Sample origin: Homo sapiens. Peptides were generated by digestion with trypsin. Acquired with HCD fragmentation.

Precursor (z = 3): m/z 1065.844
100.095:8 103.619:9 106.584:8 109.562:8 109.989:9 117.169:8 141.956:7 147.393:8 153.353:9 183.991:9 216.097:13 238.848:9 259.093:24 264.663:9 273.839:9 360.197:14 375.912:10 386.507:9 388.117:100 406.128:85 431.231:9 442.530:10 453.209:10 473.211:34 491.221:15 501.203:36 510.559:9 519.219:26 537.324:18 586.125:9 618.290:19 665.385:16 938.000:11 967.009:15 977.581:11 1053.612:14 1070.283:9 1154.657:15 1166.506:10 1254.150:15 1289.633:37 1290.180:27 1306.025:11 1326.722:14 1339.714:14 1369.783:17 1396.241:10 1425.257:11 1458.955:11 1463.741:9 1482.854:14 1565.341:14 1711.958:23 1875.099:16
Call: EEM[Oxidation]IVATSQTSQYGGDLTNTFGAIQYARK - 60%
Observed mass: 3194.510 Da
Labelled peaks:
259.093 b2
360.197 internal M[Oxidation]IV
388.117 b3-H2O
406.128 b3
491.221 a4
501.203 b4-H2O
519.219 b4
537.324 y4
618.290 b5
665.385 y5
938.000 y17++
1053.612 y9
1154.657 y10
1254.150 y23++
1289.633 y24++
1482.854 y13